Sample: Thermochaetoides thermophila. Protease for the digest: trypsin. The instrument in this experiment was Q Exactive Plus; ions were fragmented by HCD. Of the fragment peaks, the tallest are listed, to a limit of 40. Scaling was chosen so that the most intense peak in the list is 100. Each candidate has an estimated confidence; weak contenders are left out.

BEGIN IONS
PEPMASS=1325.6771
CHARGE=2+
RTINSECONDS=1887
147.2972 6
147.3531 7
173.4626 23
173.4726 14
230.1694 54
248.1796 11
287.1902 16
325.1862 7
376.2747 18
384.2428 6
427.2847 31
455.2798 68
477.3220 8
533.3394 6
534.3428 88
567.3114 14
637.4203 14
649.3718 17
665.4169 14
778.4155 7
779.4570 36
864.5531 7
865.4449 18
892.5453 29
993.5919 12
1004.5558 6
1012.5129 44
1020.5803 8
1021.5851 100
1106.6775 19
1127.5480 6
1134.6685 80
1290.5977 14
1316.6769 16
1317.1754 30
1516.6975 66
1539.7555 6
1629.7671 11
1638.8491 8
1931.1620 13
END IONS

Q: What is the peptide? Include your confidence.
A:
#1 [+229.1629]-GPAPLNLEIPEYDFSEDGTK[+229.1629], high, 99%

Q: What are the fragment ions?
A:
mz,ion
230.1694,tag ion
287.1902,b1
325.1862,int(PLN)
376.2747,y1
384.2428,b2
427.2847,a3
455.2798,b3
477.3220,y2
534.3428,y3
567.3114,int(PLNLE)
637.4203,a5
649.3718,y4
665.4169,b5
778.4155,y5
779.4570,b6
864.5531,a7
865.4449,y6
892.5453,b7
993.5919,a8
1004.5558,b8-NH3
1012.5129,y7
1021.5851,b8
1106.6775,a9
1127.5480,y8
1134.6685,b9
1290.5977,y9
1316.6769,precursor-H2O²⁺
1317.1754,precursor-NH3²⁺
1516.6975,y11
1629.7671,y12
1638.8491,b13

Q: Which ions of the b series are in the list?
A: b1, b2, b3, b5, b6, b7, b8, b9 and b13.

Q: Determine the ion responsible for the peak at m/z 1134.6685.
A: Ion b9 is the peak at m/z 1134.6685: the first 9 residues (GPAPLNLEI), charge 1+.

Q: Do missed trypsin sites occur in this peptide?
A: None were missed.

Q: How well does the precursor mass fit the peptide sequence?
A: m/z calculated: 1325.6863. Resulting error: -6.9 ppm.